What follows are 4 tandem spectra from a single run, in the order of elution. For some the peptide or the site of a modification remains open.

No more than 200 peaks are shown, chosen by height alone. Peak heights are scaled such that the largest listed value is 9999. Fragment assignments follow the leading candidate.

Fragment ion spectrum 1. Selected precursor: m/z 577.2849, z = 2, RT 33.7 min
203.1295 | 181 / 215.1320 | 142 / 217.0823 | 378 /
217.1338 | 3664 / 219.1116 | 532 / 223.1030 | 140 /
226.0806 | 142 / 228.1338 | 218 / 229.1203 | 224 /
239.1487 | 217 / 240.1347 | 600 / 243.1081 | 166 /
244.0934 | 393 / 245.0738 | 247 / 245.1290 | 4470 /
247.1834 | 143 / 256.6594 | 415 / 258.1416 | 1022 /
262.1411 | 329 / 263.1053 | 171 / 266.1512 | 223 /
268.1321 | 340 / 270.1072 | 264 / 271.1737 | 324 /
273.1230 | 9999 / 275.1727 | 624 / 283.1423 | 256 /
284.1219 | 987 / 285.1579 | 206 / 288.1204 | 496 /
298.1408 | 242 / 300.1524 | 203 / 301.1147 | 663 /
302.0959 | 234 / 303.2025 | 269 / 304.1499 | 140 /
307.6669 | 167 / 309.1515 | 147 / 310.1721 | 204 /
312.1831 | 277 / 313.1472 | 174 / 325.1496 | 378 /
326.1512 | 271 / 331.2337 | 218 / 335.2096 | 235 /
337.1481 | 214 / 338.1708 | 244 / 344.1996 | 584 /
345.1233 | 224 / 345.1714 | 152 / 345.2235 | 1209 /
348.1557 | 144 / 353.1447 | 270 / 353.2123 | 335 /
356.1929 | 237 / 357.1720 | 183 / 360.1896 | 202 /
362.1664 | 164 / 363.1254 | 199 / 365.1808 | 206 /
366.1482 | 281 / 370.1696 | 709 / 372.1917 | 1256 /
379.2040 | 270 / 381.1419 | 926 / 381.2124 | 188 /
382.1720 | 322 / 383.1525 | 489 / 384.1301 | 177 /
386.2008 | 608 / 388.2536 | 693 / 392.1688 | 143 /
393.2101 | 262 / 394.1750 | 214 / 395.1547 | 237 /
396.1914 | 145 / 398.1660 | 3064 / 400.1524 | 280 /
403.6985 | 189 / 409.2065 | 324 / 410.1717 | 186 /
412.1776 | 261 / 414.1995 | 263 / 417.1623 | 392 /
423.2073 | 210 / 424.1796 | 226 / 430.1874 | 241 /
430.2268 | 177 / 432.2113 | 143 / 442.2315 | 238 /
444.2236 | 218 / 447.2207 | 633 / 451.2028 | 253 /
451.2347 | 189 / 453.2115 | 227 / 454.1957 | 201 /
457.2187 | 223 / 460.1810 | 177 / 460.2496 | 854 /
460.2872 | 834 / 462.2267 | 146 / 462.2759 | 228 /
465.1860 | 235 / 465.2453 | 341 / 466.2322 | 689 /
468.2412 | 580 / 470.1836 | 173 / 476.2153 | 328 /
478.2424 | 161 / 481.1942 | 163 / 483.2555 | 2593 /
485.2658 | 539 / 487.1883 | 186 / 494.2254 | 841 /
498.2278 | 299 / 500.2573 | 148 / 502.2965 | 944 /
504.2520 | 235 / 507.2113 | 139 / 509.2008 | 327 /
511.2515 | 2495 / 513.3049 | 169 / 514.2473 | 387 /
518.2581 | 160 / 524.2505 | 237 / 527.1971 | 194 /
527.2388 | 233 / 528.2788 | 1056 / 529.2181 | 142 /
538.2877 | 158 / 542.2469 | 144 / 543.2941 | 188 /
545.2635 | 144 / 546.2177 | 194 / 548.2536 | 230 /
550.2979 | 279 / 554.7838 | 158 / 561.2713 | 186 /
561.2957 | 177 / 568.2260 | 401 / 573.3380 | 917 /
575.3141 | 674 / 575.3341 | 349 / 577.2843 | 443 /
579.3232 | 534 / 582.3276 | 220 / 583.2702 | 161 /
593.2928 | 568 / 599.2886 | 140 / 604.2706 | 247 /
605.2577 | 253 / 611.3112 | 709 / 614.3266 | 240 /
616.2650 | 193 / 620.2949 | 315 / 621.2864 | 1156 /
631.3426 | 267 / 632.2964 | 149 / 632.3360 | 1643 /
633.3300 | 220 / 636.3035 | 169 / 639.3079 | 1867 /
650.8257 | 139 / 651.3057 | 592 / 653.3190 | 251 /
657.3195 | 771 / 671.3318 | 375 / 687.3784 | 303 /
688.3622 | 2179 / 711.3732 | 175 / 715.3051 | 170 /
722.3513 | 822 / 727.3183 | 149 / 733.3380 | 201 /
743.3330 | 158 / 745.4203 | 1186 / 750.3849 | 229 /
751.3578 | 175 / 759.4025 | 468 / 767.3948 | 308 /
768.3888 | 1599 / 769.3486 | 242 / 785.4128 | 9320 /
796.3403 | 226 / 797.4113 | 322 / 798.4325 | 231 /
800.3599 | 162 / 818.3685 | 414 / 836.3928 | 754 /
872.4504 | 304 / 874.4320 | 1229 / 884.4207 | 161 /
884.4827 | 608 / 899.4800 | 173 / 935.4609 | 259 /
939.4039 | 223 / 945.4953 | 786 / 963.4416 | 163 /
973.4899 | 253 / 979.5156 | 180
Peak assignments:
ion	m/z
y2	262.1411
y4	447.2207
y6	651.3057
y7	722.3513
y8	836.3928
y9	935.4609
y9++	468.2412
b2	219.1116
y3-H2O	372.1917
y4-NH3	430.1874
y8-H2O	818.3685
b9-H2O	874.4320
p++	577.2843
Best match: AFVNAGFGQDK
Assignment confidence: 0.70

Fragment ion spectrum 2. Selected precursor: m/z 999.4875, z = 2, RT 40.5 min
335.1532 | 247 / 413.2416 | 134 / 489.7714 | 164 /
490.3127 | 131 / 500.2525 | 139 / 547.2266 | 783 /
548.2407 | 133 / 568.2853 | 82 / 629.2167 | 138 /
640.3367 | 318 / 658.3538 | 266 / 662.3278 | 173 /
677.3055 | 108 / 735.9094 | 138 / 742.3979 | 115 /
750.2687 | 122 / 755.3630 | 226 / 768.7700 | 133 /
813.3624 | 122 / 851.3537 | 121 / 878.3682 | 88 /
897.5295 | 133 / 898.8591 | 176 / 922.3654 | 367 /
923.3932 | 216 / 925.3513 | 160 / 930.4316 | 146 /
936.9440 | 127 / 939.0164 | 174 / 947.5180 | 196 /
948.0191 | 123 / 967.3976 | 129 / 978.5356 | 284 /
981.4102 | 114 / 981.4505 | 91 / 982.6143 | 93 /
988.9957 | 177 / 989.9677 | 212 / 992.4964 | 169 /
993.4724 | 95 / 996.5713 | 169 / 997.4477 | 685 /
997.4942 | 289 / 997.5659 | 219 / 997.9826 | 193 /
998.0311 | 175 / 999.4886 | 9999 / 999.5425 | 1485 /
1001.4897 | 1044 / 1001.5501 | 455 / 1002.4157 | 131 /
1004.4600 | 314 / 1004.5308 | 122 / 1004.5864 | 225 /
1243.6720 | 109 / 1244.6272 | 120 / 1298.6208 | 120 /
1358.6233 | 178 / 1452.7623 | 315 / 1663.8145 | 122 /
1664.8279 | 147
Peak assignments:
ion	m/z
y4	547.2266
y12	1358.6233
b6	640.3367
b7	755.3630
b16	1663.8145
p++	999.4886
b16 isotope	1664.8279
Best match: IGRPTDN[Deamidated]GQIGIIDPDC[Carbamidomethyl]R
Assignment confidence: 0.60

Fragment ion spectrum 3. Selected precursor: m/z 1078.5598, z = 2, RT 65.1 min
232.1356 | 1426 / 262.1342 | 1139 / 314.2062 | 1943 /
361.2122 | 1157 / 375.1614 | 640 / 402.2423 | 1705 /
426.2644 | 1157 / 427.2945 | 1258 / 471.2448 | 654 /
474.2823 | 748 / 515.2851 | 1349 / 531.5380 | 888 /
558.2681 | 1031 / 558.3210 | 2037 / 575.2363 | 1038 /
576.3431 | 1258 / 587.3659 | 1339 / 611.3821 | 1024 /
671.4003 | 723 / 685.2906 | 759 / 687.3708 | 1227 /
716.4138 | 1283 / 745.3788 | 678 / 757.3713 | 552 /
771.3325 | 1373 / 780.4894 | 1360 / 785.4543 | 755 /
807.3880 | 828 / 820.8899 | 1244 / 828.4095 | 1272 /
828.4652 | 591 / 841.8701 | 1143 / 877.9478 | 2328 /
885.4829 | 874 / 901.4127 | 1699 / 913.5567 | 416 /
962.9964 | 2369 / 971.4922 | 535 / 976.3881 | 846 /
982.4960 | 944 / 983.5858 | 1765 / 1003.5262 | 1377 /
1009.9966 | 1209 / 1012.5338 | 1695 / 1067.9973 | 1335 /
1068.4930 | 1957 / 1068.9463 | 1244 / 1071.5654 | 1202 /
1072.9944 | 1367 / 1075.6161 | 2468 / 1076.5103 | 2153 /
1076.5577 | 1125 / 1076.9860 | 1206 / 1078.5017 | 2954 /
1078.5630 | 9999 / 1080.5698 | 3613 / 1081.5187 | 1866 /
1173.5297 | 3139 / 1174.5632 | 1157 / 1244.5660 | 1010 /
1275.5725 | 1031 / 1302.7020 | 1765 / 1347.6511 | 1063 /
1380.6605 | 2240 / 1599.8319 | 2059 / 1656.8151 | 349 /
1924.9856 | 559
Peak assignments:
ion	m/z
y6	558.3210
y7	671.4003
y11	983.5858
b10	1173.5297
b11	1244.5660
b16++	828.4095
b17++	877.9478
b19	1924.9856
b19++	962.9964
b20++	1012.5338
b20-H2O++	1003.5262
p++	1078.5630
Best match: YFHSNDNPVVAGALLGVGIVN
Assignment confidence: 0.90
Mods: none
Chemical formula: C98H150N26O29

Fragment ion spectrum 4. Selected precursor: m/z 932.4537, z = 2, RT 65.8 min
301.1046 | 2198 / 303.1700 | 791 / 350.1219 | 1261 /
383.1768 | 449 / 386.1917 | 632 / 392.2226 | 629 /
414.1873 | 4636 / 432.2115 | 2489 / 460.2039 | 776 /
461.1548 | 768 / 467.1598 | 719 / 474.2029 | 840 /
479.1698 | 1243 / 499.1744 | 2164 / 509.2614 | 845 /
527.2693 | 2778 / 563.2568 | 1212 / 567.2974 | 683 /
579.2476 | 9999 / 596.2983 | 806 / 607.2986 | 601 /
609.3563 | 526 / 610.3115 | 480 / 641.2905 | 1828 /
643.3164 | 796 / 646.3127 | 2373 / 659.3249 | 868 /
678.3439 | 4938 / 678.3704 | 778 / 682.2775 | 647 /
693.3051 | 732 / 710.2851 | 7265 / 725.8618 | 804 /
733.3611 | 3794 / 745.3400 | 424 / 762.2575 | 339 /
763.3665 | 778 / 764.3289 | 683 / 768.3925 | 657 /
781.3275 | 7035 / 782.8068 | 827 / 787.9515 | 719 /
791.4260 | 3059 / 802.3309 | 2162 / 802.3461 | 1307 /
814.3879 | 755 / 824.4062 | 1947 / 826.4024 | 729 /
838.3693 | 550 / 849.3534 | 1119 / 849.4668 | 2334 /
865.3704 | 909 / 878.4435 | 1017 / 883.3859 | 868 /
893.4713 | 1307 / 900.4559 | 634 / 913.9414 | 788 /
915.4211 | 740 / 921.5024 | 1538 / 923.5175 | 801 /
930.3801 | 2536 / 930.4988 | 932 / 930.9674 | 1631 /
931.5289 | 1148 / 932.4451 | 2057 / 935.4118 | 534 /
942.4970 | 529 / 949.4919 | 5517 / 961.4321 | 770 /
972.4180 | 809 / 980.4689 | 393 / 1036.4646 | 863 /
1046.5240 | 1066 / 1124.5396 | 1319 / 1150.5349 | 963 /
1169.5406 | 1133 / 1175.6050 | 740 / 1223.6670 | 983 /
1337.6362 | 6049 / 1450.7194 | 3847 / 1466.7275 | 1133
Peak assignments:
ion	m/z
y6	607.2986
y7	678.3439
y8	791.4260
y10	949.4919
y13	1337.6362
y14	1450.7194
y14++	725.8618
b2	301.1046
b3	414.1873
b4	527.2693
b6	802.3309
b7	915.4211
b8	972.4180
b4-H2O	509.2614
a3	386.1917
Best match: [Acetyl]-EELIDC[Carbamidomethyl]LGTIAQSGTSK
Assignment confidence: 0.90
Mods: acetylation on the N-terminus and carbamidomethylation on C6
Chemical formula: C77H130N20O31S

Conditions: Material from Arabidopsis thaliana was analysed. Recorded for this sample: extract: IgG bead affinity purification, in-gel tryptic digest. Digestion was done with trypsin. Analysis was carried out on maXis.